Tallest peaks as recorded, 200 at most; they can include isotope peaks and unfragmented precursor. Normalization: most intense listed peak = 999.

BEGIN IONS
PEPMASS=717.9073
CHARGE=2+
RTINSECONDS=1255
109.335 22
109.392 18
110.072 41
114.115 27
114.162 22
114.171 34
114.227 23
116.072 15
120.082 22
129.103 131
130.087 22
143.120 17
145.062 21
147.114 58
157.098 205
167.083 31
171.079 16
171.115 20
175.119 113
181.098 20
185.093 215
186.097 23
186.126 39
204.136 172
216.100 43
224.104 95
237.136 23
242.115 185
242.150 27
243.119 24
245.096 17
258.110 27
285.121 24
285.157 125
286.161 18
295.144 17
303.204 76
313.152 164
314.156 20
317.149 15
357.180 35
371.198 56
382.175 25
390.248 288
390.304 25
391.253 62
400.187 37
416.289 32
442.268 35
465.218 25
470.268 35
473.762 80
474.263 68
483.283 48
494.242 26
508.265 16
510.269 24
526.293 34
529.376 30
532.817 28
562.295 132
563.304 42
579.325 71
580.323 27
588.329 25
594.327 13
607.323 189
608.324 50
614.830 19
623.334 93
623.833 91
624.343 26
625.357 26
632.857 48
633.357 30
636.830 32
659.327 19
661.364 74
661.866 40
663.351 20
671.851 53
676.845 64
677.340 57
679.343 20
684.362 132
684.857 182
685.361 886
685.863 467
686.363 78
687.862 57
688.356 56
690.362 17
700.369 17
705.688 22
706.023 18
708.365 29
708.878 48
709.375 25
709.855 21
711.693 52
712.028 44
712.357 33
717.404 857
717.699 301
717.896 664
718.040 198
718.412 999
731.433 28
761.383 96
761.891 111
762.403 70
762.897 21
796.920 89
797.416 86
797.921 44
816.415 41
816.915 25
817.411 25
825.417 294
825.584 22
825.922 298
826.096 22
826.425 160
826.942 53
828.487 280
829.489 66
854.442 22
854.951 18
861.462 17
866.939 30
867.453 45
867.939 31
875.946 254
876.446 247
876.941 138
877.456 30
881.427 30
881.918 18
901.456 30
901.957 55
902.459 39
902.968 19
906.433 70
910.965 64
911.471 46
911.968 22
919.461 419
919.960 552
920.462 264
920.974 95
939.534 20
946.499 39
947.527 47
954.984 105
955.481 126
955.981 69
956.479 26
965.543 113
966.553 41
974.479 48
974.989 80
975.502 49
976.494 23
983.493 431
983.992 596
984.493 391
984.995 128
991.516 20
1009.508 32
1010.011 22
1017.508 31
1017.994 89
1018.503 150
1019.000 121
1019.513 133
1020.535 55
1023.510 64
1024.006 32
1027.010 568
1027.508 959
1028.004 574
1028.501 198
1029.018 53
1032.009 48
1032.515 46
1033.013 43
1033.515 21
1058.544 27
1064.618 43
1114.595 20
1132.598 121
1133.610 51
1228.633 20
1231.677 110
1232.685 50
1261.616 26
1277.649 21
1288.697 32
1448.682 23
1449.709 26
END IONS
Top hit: IGAEVHPSDILVGK (99%)
Theoretical neutral mass: 1433.7878 Da; Intensity explained: 12%; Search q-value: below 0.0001; Source protein: DNA-directed RNA polymerase subunit beta (rpoB, A0A8S0VVU2); Protein positions: 736-749; Order not fixed by the main ion series: S8-D9
Fragment matches:
y8	828.49
b6	607.32
y2	204.14
y1-18	129.10
b11	1132.60
y9	965.54
b12	1231.68
y3	303.20
y13^2	661.36
a6	579.33
b9	906.43
y8 13C	829.49
y1	147.11
b4	371.20
b11 13C	1133.61
b12 13C	1232.69
b6 13C	608.32
y9^2	483.28
y12^2	632.86
y9-18	947.53
y10	1064.62
imm. H	110.07
y9 13C	966.55
y13^2 13C	661.87
y2-18	186.13
a5	442.27
b5	470.27
b13	1288.70
y4	416.29
y5	529.38
y12^2 13C	633.36
y10^2	532.82
y7	731.43
b3	242.15
a6 13C	580.32
y11-18^2	588.33
b10^2	510.27
y1-17	130.09
b11-18	1114.60
b2	171.12
a2	143.12

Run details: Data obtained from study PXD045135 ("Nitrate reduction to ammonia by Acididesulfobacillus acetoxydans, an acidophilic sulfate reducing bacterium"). The specimen is from Acididesulfobacillus acetoxydans. Conditions of this sample: strain: DSM 29876; material: cells; medium: anoxic basal medium with glycerol and yeast extract; time: mid-exponential phase; treatment: sulfate as electron acceptor (20 mM sulfate). The enzyme used for digestion was trypsin. Instrument used: Orbitrap Exploris 480. Fragmentation used: HCD.